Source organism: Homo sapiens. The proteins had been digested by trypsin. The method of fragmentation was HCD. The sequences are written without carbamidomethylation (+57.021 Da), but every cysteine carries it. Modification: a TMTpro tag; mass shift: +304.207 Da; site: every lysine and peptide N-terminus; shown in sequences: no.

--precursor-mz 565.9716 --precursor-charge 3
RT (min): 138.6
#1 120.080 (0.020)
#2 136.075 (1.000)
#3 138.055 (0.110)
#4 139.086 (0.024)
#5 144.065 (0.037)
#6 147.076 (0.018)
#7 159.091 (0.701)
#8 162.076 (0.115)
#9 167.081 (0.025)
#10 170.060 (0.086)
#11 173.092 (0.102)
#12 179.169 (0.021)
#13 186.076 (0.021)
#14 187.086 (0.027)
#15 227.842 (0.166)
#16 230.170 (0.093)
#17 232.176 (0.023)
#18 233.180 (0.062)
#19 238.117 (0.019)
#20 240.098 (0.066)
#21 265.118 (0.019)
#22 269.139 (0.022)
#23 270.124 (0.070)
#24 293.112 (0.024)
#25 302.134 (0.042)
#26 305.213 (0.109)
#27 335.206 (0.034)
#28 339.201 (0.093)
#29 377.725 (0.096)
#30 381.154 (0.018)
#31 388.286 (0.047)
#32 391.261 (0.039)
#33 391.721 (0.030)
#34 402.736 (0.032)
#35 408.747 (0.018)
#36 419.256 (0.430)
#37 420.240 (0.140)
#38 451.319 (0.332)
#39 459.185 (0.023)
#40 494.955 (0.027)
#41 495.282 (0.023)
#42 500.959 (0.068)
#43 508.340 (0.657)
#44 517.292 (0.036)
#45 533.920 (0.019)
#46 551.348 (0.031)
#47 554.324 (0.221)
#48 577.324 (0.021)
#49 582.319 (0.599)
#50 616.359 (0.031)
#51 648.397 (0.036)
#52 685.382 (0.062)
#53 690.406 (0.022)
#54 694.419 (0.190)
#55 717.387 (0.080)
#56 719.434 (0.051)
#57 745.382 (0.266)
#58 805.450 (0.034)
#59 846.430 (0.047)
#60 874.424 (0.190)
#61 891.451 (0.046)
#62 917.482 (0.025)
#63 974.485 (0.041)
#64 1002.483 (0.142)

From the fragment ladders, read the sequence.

For precursor m/z 565.9716 and charge 3+: neutral mass 1694.893 Da.

y ladder, read from the C-terminal end, beginning with water plus a proton (19.018):
y1 451.319: +432.301 = K(+304.21)
y2 508.340: +57.021 = G
y3 694.419: +186.079 = W
Beyond the last y ion, up to the whole peptide (MH+): 1001.48 = a stretch that the mass alone does not identify

The b ions, taken from the N-terminus, build up from a proton (1.007):
b1 419.256: +418.249 = N with the terminal +304.21
b2 582.319: +163.063 = Y
b3 745.382: +163.063 = Y
b4 874.424: +129.042 = E
b5 1002.483: +128.059 = Q
The last b ion falls 675.41 short of MH+ minus water, which corresponds to a stretch that the mass alone does not identify

The matching peptide is NYYEQWGK; 1694.891 Da is its calculated mass.

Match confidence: 99%
Annotated peaks:
136.075  imm. Y
159.091  imm. W
508.340  y2
582.319  b2
419.256  b1
451.319  y1
745.382  b3
554.324  a2
874.424  b4
694.419  y3
1002.483  b5
305.213  tag ion
339.201  y3-NH3++
717.387  a3
846.430  a4
974.485  a5
391.261  a1
805.450  y4-NH3
293.112  internal YE
265.118  internal YE-CO